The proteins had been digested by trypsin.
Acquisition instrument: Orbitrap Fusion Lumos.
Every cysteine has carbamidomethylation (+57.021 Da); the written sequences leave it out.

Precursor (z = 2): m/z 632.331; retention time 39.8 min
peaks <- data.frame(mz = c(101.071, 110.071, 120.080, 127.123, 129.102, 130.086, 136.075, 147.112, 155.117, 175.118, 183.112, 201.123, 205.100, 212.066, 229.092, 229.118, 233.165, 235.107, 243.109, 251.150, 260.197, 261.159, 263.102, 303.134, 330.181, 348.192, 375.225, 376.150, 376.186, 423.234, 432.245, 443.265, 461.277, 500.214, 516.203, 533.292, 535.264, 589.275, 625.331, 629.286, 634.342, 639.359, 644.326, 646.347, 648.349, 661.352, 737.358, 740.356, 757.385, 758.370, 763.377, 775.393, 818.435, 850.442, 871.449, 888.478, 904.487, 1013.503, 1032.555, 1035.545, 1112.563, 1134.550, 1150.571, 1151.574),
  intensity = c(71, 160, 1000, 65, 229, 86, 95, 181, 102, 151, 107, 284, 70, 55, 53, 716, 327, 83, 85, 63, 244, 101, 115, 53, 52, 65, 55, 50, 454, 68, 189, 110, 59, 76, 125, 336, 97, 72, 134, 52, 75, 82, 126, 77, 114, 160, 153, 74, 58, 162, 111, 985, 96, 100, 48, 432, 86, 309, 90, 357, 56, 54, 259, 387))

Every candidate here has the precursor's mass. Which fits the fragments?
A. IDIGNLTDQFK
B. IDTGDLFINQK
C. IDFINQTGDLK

C fits best.

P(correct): 99%
Annotation:
m/z 101.07: Q immonium
m/z 120.08: F immonium
m/z 129.10: y1-H2O
m/z 130.09: y1-NH3
m/z 147.11: y1
m/z 201.12: a2
m/z 229.12: b2
m/z 233.17: internal FI-CO
m/z 235.11: internal DF-CO
m/z 243.11: internal NQ
m/z 260.20: y2
m/z 261.16: internal FI
m/z 263.10: internal DF
m/z 348.19: a3
m/z 375.23: y3
m/z 376.19: b3
m/z 432.25: y4
m/z 533.29: y5
m/z 644.33: y6-NH3
m/z 661.35: y6
m/z 757.39: y7-H2O
m/z 758.37: y7-NH3
m/z 775.39: y7
m/z 871.45: y8-NH3
m/z 888.48: y8
m/z 1035.55: y9
m/z 1150.57: y10